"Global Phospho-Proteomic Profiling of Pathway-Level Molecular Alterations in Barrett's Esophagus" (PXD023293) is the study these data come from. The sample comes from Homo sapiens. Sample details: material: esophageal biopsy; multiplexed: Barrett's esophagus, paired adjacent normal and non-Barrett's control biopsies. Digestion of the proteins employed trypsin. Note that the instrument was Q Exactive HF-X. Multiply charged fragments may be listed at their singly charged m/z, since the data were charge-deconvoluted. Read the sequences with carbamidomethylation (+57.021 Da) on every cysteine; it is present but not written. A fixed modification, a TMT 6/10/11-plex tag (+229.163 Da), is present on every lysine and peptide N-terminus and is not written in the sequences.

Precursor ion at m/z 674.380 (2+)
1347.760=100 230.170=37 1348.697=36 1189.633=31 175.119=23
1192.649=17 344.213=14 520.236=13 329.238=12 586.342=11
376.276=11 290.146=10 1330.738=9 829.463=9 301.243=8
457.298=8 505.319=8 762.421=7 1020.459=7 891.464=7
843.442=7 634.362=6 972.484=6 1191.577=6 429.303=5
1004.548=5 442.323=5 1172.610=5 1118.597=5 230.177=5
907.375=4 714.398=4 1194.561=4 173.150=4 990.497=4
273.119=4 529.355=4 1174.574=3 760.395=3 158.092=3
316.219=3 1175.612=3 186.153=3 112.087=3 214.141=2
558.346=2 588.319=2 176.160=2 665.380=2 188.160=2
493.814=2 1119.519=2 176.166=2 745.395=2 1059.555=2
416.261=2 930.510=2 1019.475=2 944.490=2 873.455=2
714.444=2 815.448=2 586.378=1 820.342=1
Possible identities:
#1 NLEQEEK, confident
Formula: C52[13C]8H100N12[15N]2O20 | Intensity explained: 48% | Backbone bonds with an ion: 6 of 6 | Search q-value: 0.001 | Species: Homo sapiens | Order not fixed by the main ion series: none
Peak assignments: 230.170 = tag ion; 316.219 = a1; 344.213 = b1; 376.276 = y1; 429.303 = a2; 457.298 = b2; 505.319 = y2; 558.346 = a3; 586.342 = b3; 634.362 = y3; 665.380 = parent-H2O++; 714.398 = b4; 745.395 = y4-NH3; 762.421 = y4; 815.448 = a5; 843.442 = b5; 873.455 = y5-H2O; 891.464 = y5; 944.490 = a6; 972.484 = b6; 1004.548 = y6; 1347.760 = parent